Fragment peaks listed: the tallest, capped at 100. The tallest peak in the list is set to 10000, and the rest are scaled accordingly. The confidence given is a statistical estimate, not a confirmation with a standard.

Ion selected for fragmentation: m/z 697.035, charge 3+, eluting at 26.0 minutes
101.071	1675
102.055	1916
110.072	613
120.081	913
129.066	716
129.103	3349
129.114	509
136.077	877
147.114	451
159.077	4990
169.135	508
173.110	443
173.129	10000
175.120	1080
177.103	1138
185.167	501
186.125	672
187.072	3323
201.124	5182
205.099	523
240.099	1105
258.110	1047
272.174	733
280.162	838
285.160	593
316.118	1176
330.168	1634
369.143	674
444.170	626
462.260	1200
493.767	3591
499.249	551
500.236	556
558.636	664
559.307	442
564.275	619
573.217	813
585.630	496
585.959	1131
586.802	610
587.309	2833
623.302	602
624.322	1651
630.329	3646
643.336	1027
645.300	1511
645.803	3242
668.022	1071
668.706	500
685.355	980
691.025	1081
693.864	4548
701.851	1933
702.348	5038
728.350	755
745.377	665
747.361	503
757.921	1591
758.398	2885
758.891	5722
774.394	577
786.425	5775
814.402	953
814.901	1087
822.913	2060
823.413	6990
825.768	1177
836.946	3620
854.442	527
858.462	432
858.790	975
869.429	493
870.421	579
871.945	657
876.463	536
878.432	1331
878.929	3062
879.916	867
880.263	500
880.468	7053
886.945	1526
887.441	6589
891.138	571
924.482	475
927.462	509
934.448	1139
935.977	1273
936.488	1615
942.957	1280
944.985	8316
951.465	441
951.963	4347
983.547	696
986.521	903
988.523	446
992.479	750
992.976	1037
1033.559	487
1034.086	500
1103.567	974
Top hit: SLESTGKTLADLQGEMRPR
Match confidence: high, 99%
Modifications: none
Formula: C86H149N27O31S
Calculated mass: 2088.0634 Da
Share of listed intensity explained: 45%
Protein match: Trigger factor (tig, A0A4P6HLQ3)
Residues: 329-347
Marked peaks: {"173.13": "a2", "944.99": "y17++", "880.47": "y16++", "786.43": "y14++", "201.12": "b2", "693.86": "y12++", "630.33": "y17+++", "836.95": "y15++", "493.77": "y8++", "587.31": "y16+++", "102.06": "immonium E", "101.07": "immonium Q", "330.17": "b3", "936.49": "y17-NH3++", "757.92": "y13++", "935.98": "y17-H2O++", "691.03": "precursor-H2O+++", "175.12": "y1", "668.02": "y18+++", "643.34": "y11++", "685.36": "b7-H2O", "1103.57": "b11", "986.52": "y8", "280.16": "y4++", "728.35": "y6-NH3", "272.17": "y2", "745.38": "y6", "871.95": "y16-NH3++", "586.80": "y10++", "500.24": "b5-H2O", "129.11": "immonium R", "988.52": "b10", "559.31": "y4"}

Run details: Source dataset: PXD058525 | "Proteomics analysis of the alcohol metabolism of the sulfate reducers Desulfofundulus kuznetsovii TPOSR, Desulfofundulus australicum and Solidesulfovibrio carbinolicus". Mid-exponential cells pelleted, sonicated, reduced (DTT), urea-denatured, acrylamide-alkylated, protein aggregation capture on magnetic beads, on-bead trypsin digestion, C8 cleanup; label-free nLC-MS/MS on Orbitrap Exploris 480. Recorded for this sample: material: cells; genotype: wild type; treatment: electron donor: ethanol; dose: 20 mM; medium: sulfate basal medium with cobalt and vitamin B12; time: mid-exponential phase. Proteins were proteolysed with trypsin. Recorded with HCD fragmentation (instrument: Orbitrap Exploris 480).